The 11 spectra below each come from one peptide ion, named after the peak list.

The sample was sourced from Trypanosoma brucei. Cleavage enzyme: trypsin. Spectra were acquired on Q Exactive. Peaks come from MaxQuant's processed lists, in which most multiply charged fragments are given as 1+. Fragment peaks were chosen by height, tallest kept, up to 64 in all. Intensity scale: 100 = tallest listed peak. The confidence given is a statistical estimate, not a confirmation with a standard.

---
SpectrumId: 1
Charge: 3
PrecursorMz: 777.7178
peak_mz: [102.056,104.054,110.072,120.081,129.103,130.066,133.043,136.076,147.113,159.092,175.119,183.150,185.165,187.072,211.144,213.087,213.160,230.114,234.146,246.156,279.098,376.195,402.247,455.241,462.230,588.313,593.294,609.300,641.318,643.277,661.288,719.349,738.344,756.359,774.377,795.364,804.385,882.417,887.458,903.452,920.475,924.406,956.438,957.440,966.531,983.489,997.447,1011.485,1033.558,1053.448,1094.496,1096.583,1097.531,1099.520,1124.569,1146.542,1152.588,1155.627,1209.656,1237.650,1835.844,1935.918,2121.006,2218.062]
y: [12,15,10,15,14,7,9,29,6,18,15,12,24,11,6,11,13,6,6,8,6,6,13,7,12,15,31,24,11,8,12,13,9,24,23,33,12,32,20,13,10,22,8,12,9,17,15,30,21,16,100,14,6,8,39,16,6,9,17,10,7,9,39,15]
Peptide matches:
* LPWVRPSQC[Carbamidomethyl]LPDYMADQVR (confident, 99%)
Calculated monoisotopic mass: 2330.1300 Da; Precursor error: +0.7 ppm; Protein's organism: Trypanosoma brucei
Fragment ions:
imm M: 104.05
imm C(cam): 133.04
imm Y: 136.08
imm W: 159.09
y1: 175.12
a2: 183.15
b2: 211.14
y3: 402.25
y5: 588.31
y6: 719.35
y7: 882.42
y8: 997.45
y9: 1094.50
b9: 1124.57
a10: 1209.66
b10: 1237.65
y15: 1835.84
y17: 2121.01
y18: 2218.06

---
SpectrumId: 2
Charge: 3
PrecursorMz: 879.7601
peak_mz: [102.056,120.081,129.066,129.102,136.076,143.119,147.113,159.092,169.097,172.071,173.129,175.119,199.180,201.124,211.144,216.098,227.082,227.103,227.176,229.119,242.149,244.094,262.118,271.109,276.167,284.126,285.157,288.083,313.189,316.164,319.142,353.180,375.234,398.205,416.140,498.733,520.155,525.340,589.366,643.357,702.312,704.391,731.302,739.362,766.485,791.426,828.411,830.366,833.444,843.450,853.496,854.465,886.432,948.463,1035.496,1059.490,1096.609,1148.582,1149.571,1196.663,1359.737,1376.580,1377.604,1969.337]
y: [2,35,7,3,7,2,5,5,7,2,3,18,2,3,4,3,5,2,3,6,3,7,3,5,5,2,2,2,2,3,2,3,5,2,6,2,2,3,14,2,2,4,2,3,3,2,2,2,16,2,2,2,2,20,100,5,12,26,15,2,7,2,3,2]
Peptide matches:
* GADGDPAFVEVFNGLISDEDTLVTR (confident, 99%)
Calculated monoisotopic mass: 2636.2606 Da; Precursor error: -0.8 ppm; Protein's organism: Trypanosoma brucei
Fragment ions:
imm E: 102.06
imm F: 120.08
b2: 129.07
int PA: 169.10
int NG: 172.07
int IS-CO: 173.13
y1: 175.12
int LI-CO: 199.18
int IS: 201.12
a3: 216.10
int LI: 227.18
int VE: 229.12
b3: 244.09
int FN: 262.12
y2: 276.17
int DPA: 284.13
int NGL: 285.16
int DGD: 288.08
int PAF: 316.16
int FNG: 319.14
y3: 375.23
b5: 416.14
y5: 589.37
y6: 704.39
b8: 731.30
b9: 830.37
y7: 833.44
y8: 948.46
y9: 1035.50
y10: 1148.58

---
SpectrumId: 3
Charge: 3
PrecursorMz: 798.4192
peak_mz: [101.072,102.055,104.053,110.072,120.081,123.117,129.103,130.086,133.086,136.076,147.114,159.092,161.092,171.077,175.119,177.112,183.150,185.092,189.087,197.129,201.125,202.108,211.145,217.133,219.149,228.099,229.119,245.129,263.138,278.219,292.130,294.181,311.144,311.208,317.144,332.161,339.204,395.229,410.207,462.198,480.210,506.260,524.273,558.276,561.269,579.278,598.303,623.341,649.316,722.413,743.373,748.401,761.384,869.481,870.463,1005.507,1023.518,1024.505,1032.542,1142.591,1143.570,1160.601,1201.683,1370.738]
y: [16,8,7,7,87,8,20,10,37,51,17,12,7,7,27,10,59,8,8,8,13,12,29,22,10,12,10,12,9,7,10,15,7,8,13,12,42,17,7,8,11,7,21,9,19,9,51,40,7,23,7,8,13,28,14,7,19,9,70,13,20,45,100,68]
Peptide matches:
* TSGAYVLSPFPIQYFVVETFK (confident, 99%)
Calculated monoisotopic mass: 2392.2355 Da; Precursor error: +0.1 ppm; Protein's organism: Trypanosoma brucei
Fragment ions:
imm Q: 101.07
imm E: 102.06
imm F: 120.08
y1-H2O: 129.10
y1-NH3: 130.09
imm Y: 136.08
y1: 147.11
a2: 161.09
b2-H2O: 171.08
int PI-CO: 183.15
int SP: 185.09
b2: 189.09
int LS: 201.13
int PI: 211.15
int PF-CO: 217.13
b3-H2O: 228.10
int VE: 229.12
int PF: 245.13
int YV: 263.14
int QY: 292.13
y2: 294.18
b4: 317.14
int SPF: 332.16
int PIQ: 339.20
y3: 395.23
int YFV: 410.21
b5-H2O: 462.20
b5: 480.21
y4-H2O: 506.26
y4: 524.27
b6-H2O: 561.27
b6: 579.28
y5: 623.34
y6: 722.41
int PIQYFV: 748.40
b8-H2O: 761.38
y7: 869.48
b10-H2O: 1005.51
b10: 1023.52
y8: 1032.54
y9-H2O: 1142.59
y9-NH3: 1143.57
y9: 1160.60
y11: 1370.74

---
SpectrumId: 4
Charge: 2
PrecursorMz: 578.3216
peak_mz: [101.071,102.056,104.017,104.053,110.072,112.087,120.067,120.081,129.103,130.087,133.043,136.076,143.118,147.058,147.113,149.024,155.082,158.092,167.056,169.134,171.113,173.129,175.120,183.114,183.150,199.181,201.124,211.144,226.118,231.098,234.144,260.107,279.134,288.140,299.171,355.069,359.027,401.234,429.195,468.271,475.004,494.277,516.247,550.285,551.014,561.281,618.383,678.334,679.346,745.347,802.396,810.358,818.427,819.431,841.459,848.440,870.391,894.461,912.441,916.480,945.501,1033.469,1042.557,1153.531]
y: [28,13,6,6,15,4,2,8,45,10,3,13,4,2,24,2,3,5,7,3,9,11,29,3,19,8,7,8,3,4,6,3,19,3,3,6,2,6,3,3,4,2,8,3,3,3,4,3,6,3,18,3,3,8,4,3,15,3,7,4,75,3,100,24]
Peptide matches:
* IPPGIQAGSTSK (confident, 99%)
Calculated monoisotopic mass: 1154.6295 Da; Precursor error: -0.8 ppm; Protein's organism: Trypanosoma brucei
Fragment ions:
imm Q: 101.07
y1-H2O: 129.10
y1-NH3: 130.09
y1: 147.11
a2: 183.15
b2: 211.14
y2: 234.14
int GIQ: 299.17
y6: 550.29
y7: 678.33
y9: 848.44
y10: 945.50
y11: 1042.56

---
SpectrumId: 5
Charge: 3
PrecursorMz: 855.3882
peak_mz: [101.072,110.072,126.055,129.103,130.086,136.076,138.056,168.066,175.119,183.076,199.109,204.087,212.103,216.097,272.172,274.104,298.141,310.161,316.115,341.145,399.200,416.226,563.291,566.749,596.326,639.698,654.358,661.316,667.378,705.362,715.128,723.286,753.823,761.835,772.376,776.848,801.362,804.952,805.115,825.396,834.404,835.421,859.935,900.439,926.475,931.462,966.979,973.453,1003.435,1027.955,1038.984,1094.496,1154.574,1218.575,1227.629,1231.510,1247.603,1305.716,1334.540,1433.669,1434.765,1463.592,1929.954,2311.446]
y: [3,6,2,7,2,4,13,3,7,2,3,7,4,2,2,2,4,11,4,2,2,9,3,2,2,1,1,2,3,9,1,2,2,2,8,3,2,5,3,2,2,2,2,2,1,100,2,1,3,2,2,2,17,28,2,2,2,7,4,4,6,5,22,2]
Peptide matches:
* TNTEGRSEQESDEAVPEAAFPGSR (fairly confident, 90%)
Calculated monoisotopic mass: 2563.1423 Da; Precursor error: +0.2 ppm; Protein's organism: Trypanosoma brucei
Fragment ions:
imm Q: 101.07
y1: 175.12
b2: 216.10
int PEA: 298.14
int DEA: 316.12
y4-NH3: 399.20
y4: 416.23
y5: 563.29
b10++: 566.75
y7: 705.36
b13-H2O++: 723.29
y8: 834.40
y9: 931.46
b9: 1003.44
b12: 1334.54
b13: 1463.59

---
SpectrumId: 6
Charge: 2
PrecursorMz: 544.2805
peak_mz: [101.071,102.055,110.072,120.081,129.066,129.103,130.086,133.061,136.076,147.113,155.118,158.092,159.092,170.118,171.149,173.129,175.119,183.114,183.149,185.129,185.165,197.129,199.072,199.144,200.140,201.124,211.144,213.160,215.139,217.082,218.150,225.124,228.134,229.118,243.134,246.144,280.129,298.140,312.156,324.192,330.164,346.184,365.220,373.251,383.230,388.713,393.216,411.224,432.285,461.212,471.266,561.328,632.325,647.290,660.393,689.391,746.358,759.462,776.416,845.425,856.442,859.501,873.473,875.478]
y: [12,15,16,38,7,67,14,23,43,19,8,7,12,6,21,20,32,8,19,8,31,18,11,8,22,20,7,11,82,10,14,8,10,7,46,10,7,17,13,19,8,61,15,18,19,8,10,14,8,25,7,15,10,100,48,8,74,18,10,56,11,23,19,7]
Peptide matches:
* EIVVWDGNR (confident, 99%)
Calculated monoisotopic mass: 1086.5458 Da; Precursor error: +0.6 ppm; Protein's organism: Trypanosoma brucei
Fragment ions:
a1: 102.06
y1-NH3: 158.09
imm W: 159.09
y1: 175.12
a2: 215.14
b2-H2O: 225.12
b2: 243.13
b3-H2O: 324.19
y3: 346.18
y4: 461.21
y5: 647.29
y6: 746.36
y7: 845.43

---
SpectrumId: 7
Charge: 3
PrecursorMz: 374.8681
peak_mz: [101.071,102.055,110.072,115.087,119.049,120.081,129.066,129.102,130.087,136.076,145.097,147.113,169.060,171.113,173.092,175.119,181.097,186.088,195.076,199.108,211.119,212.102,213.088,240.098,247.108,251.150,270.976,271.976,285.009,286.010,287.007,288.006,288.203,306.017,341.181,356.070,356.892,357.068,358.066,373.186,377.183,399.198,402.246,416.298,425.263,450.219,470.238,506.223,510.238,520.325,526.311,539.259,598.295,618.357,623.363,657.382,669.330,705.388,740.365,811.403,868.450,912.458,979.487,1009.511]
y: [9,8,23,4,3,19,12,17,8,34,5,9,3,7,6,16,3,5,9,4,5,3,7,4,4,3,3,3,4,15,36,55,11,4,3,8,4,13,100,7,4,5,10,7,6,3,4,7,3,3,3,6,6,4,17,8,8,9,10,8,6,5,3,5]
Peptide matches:
* LPTAAAAQHDK (fairly confident, 90%)
Calculated monoisotopic mass: 1121.5829 Da; Precursor error: -0.4 ppm; Protein's organism: Trypanosoma brucei
Fragment ions:
imm Q: 101.07
imm H: 110.07
y1-H2O: 129.10
y1-NH3: 130.09
y1: 147.11
y3: 399.20
y4-NH3: 510.24
y5: 598.30
y6: 669.33
y7: 740.37
y8: 811.40
y9: 912.46
y10: 1009.51

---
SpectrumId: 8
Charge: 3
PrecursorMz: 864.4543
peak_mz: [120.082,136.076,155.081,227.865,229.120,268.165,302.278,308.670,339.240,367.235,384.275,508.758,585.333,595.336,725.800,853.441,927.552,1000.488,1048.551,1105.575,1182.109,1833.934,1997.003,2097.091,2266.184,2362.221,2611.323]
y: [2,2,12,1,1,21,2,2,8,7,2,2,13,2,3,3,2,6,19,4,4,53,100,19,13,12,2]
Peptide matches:
* LDPGLVYGALTSVRPMPAWSTFGR (fairly confident, 90%)
Calculated monoisotopic mass: 2590.3366 Da; Precursor error: +1.7 ppm; Protein's organism: Trypanosoma brucei
Fragment ions:
imm F: 120.08
imm Y: 136.08
int PG: 155.08
b2: 229.12
int PGL: 268.17
int PGLV: 367.24
b6: 595.34
y15++: 853.44
y19++: 1048.55
y22++: 1182.11
y17: 1833.93
y18: 1997.00
y21: 2266.18

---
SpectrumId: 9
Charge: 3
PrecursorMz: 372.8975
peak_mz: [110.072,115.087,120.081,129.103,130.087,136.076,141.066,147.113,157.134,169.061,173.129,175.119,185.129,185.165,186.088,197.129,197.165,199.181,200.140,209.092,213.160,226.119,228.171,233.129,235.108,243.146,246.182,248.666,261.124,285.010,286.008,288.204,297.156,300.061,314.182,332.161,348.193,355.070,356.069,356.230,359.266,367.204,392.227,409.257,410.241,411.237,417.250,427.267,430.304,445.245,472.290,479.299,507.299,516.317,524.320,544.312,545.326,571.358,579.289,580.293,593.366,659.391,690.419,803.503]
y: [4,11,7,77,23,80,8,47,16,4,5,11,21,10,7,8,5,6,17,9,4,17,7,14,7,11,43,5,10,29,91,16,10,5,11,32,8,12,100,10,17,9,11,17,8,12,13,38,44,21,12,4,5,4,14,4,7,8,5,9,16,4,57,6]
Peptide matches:
* ANKIPYAIVK (confident, 99%)
Calculated monoisotopic mass: 1115.6703 Da; Precursor error: +0.3 ppm; Protein's organism: Trypanosoma brucei
Fragment ions:
y1-H2O: 129.10
y1-NH3: 130.09
imm Y: 136.08
y1: 147.11
b2-NH3: 169.06
b2: 186.09
y2-H2O: 228.17
y2: 246.18
b3-NH3: 297.16
b3: 314.18
int PYA: 332.16
int YAI: 348.19
int NKI: 356.23
y3: 359.27
b4-H2O: 409.26
b4-NH3: 410.24
b4: 427.27
y4: 430.30
int IPYA: 445.25
b5-NH3: 507.30
b5: 524.32
int PYAIV: 544.31
y5: 593.37
y6: 690.42
y7: 803.50

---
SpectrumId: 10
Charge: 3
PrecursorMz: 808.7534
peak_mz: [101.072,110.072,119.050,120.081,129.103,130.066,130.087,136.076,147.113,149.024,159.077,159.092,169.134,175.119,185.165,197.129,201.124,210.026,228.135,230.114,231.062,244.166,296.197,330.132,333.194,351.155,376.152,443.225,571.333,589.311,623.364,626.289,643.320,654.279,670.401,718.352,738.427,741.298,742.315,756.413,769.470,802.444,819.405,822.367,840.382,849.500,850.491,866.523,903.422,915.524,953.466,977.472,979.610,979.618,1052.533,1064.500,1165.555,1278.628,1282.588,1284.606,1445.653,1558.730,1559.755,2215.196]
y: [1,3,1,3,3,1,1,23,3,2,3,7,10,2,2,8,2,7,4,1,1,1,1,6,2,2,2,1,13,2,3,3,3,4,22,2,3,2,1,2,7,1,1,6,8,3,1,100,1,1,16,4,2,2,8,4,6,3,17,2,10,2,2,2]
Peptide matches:
* SGWWHSVIVDDYLPVVGNRPK (confident, 99%)
Calculated monoisotopic mass: 2423.2386 Da; Precursor error: -0.1 ppm; Protein's organism: Trypanosoma brucei
Fragment ions:
imm H: 110.07
y1-H2O: 129.10
y1-NH3: 130.09
imm Y: 136.08
y1: 147.11
imm W: 159.09
int PV-CO: 169.13
int PV: 197.13
int DD: 231.06
y2: 244.17
int PVV: 296.20
int VDD: 330.13
y5: 571.33
int PVVGNR: 623.36
a5: 626.29
b5: 654.28
y6: 670.40
y7: 769.47
b7-H2O: 822.37
b7: 840.38
y8-NH3: 849.50
y8: 866.52
b8: 953.47
y9: 979.61
b9: 1052.53
b11: 1282.59
b12: 1445.65
b13: 1558.73

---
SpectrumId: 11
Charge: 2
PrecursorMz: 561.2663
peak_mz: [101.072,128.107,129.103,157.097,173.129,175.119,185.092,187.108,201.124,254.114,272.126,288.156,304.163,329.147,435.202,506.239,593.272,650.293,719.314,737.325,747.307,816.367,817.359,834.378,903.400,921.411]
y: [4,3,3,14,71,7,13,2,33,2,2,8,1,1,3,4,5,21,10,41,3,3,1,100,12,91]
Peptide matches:
* TVSPSGSAMER (confident, 99%)
Calculated monoisotopic mass: 1120.5183 Da; Precursor error: -0.2 ppm; Protein's organism: Trypanosoma brucei
Fragment ions:
int SP-CO: 157.10
a2: 173.13
y1: 175.12
int SP: 185.09
int VS: 187.11
b2: 201.12
int SPS-H2O: 254.11
int SPS: 272.13
b3: 288.16
y2: 304.16
int SPSG: 329.15
y3: 435.20
y4: 506.24
y5: 593.27
y6: 650.29
y7-H2O: 719.31
y7: 737.33
y8-H2O: 816.37
y8-NH3: 817.36
y8: 834.38
y9-H2O: 903.40
y9: 921.41